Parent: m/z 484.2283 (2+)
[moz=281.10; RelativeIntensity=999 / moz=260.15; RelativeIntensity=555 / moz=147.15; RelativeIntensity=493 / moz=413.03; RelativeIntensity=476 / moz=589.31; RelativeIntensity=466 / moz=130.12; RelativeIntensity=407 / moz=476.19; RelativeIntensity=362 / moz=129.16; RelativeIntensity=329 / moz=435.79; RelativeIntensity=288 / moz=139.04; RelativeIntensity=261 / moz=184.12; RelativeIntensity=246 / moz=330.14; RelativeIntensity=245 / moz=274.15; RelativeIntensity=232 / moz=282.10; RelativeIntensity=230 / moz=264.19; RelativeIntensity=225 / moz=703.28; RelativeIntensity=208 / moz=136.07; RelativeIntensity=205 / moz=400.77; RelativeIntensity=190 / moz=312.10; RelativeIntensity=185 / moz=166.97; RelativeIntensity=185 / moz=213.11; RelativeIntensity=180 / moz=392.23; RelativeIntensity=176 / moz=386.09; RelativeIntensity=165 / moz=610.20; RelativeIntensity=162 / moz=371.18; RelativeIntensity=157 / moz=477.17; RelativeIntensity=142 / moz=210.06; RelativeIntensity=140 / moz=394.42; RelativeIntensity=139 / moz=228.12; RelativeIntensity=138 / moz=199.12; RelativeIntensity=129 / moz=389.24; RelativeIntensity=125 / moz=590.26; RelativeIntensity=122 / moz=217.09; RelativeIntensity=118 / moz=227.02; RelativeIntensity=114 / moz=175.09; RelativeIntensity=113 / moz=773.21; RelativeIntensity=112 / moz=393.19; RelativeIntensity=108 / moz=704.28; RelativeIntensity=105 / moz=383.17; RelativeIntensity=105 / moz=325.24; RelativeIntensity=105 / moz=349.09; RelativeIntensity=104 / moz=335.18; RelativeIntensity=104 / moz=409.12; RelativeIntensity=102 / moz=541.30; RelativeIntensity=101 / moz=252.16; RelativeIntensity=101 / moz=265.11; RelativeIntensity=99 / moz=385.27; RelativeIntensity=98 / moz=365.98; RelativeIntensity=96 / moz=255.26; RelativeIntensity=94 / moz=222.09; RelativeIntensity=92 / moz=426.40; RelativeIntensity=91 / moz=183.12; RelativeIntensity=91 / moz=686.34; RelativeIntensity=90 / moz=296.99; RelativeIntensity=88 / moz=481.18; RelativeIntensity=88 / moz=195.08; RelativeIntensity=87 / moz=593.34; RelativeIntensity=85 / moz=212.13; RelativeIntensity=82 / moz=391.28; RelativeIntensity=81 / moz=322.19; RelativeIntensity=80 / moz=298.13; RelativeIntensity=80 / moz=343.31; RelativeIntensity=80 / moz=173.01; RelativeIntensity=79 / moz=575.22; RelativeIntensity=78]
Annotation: y1-H2O (129.16), y1 (147.15), b2-H3PO4 (166.97), y2 (260.15), b3-H3PO4 (281.10), y6-H2O^2+ (343.31), y3-H2O (371.18), y3 (389.24), y7^2+ (400.77), y4 (476.19), y4 iso1 (477.17), b5-H3PO4 (481.18), y5 (589.31), y5 iso1 (590.26), b6-H3PO4 (610.20), y6-NH3 (686.34), y6 (703.28), y6 iso1 (704.28)
Call: S(ph)PNLSEIK 0.99
Modified residues: phosphorylation on S1 | Elemental formula: C38H67N10O17P | Theoretical neutral mass: 966.4423 Da | Explained intensity: 42% | Backbone bonds with an ion: 7 of 7 | From protein: Inactive tyrosine-protein kinase PEAK1 (Peak1, Q69Z38) | Protein positions: 584-591 | Stretches of unproven order: none

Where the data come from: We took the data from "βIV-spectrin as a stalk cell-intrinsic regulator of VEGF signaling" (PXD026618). Source species: Mus musculus. Conditions of this sample: material: endothelial cells; extract: phosphopeptide enrichment, TiO2. Spectrometer: Orbitrap Fusion Lumos. The fragment scans are low resolution (about ±0.5 m/z).